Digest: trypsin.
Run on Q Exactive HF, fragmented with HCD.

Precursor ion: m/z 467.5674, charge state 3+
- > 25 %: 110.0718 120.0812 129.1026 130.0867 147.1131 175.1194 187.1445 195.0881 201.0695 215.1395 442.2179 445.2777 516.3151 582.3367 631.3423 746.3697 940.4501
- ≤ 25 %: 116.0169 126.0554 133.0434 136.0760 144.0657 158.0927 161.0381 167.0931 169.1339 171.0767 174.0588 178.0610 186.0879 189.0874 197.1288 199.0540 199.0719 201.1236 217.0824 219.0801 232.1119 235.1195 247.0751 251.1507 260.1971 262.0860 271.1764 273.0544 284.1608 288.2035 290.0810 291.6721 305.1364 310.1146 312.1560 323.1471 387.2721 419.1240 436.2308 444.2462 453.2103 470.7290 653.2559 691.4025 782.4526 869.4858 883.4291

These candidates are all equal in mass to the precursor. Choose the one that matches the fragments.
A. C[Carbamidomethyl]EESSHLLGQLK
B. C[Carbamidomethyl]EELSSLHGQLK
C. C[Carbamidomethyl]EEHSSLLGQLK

Which one? B, C[Carbamidomethyl]EELSSLHGQLK.

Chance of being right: 0.99
Ion assignments:
110.0718	H immonium
129.1026	y1-H2O
445.2777	y4
130.0867	y1-NH3
147.1131	y1
582.3367	y5
133.0434	a1
262.0860	a2
869.4858	y8
419.1240	b3
436.2308	int(LHGQ)
291.6721	y5^2
290.0810	b2
782.4526	y7
323.1471	int(HGQ)
260.1971	y2
Looks chimeric with: MDTIGHDDEVIR, charge 3, m/z 467.56; its peaks: y1 175.1194, b2 247.0751, y2 288.2035, y3 387.2721, y4 516.3151, y5 631.3423, y6 746.3697, y7 883.4291, y8 940.4501